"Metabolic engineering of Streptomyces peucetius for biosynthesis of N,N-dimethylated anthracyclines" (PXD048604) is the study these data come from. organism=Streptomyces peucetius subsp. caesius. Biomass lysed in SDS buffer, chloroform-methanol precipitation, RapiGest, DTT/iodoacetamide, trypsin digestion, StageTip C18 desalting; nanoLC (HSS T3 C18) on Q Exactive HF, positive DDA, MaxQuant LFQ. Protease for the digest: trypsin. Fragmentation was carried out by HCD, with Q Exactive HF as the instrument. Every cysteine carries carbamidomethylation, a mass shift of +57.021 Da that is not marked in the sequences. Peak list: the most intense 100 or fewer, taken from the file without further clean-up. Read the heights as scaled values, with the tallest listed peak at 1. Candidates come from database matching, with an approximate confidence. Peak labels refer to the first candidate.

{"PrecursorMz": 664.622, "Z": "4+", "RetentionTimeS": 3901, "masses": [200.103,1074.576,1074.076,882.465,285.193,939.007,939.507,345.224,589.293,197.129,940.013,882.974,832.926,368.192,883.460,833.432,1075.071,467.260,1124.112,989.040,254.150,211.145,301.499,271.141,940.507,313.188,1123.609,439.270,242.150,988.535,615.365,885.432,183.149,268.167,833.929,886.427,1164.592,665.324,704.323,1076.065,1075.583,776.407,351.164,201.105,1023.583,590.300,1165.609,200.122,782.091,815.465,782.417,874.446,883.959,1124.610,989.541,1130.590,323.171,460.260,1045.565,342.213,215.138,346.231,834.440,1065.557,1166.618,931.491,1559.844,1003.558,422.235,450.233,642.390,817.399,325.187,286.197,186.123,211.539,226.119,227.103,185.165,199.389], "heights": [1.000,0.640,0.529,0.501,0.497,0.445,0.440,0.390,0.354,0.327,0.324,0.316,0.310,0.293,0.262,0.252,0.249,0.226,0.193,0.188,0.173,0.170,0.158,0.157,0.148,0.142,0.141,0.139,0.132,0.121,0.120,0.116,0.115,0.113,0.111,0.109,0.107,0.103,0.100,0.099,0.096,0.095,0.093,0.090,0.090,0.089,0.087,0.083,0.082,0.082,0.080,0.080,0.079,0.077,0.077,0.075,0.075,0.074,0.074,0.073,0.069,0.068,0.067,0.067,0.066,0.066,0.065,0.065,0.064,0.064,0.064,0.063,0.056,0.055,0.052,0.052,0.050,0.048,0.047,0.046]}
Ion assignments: y3 +AVR 345.224, y4 +D 460.260, y5 +E 589.293, y6 +D 704.323, y7 +L 817.399, y10 +PHL 1164.592, y14++ 832.926, y15++ +V 882.465, y16++ +I 939.007, y17++ +V 988.535, y18++ +N 1045.565, y19++ +G 1074.076, y20++ +V 1123.609, b3 +AAG 200.103, b4 +L 313.188, y19-NH3++ 1065.557, a4 285.193, LP-CO internal 183.149, PV internal 197.129, LP internal 211.145, AGL internal 242.150, PVG internal 254.150, GLP internal 268.167, VGN internal 271.141, PVGN internal 368.192, PVGNV internal 467.260, b3 M+1 201.105, a4 M+1 286.197, y3 M+1 346.231, y5 M+1 590.300, y14++ M+1 833.432, y14++ M+2 833.929, y15++ M+1 882.974, y16++ M+1 939.507, y16++ M+2 940.013, y16++ M+3 940.507, y17++ M+1 989.040, y17++ M+2 989.541, y19++ M+1 1074.576, y19++ M+2 1075.071, y20++ M+1 1124.112, y20++ M+2 1124.610
Candidate sequences:
- AAGLPVGNVIVNMVRPHLLDEDAVR (good)
Modifications: none; Calculated mass: 2654.4326 Da; Share of listed intensity explained: 76%; Cleavages seen: 15 of 24; Neutral mass: 2654.459 Da; Stretches of unproven order: A1-G3, N12-R15, P16-L18, A23-R25